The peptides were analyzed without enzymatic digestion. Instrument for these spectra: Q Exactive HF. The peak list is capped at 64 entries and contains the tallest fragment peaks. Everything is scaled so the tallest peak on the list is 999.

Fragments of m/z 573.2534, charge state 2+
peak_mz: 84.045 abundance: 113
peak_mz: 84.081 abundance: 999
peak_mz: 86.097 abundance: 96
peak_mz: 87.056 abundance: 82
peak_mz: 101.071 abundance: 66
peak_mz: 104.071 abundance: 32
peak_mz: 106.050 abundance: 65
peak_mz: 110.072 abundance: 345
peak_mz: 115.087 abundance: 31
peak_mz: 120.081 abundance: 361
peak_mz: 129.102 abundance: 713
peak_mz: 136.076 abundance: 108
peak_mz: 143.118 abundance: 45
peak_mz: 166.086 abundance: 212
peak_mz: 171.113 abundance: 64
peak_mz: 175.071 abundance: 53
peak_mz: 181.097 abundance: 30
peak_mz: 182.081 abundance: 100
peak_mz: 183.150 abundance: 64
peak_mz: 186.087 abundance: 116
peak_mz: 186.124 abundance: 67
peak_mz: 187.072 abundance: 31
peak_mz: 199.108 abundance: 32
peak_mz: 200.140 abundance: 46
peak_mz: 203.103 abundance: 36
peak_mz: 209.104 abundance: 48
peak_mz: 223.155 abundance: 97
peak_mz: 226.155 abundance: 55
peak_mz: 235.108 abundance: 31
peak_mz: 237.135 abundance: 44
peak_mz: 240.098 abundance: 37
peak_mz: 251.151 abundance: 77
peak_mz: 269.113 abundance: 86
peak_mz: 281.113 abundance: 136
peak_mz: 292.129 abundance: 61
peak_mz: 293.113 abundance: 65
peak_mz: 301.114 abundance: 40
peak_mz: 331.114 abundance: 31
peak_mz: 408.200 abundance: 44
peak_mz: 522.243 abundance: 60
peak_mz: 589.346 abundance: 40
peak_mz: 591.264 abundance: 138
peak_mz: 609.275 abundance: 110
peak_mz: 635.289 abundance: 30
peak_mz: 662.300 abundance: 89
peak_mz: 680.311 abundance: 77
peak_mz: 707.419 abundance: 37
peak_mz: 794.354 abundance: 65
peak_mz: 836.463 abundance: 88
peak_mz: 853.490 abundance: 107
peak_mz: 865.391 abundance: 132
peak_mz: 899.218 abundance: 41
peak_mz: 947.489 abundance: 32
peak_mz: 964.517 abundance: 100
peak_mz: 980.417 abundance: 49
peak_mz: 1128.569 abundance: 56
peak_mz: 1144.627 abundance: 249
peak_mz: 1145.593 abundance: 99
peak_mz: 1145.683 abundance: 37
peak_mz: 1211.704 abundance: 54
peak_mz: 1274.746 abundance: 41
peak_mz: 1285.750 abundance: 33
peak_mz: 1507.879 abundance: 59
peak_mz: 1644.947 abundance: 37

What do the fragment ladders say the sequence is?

The precursor ion (m/z 573.2534, charge 2+) has a neutral mass of 1144.492 Da.

b series | from N-terminus | start H+ (1.007):
b2 209.104: +208.097 = a gap that may be A + H (this step gives no order)
b4 408.200: +199.096 = a gap that may be A + Q (this step gives no order)
b5 522.243: +114.043 = N
b6 609.275: +87.032 = S
b7 680.311: +71.036 = A
b8 794.354: +114.043 = N
b9 865.391: +71.037 = A
b10 980.417: +115.026 = D
From the end of the b ladder to the whole peptide (MH+, less water): 147.07 = F

Sequence with mass gaps: [208.097 Da][199.096 Da]NSANADF.

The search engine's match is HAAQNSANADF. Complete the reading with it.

HA accounts for the 208.097 gap (calc. 208.096).
AQ accounts for the 199.096 gap (calc. 199.096).
Whole peptide: calculated 1144.490 Da, measured 1144.492.

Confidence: 99%
Annotated peaks:
* 166.086 = y1
* 281.113 = y2
* 209.104 = b2
* 408.200 = b4
* 522.243 = b5
* 609.275 = b6
* 680.311 = b7
* 794.354 = b8
* 865.391 = b9
* 980.417 = b10
* 591.264 = b6-18
* 662.300 = b7-18
* 301.114 = NAD internal
* 84.045 = imm. Q-17
* 87.056 = imm. N
* 101.071 = imm. Q
* 110.072 = imm. H
* 120.081 = imm. F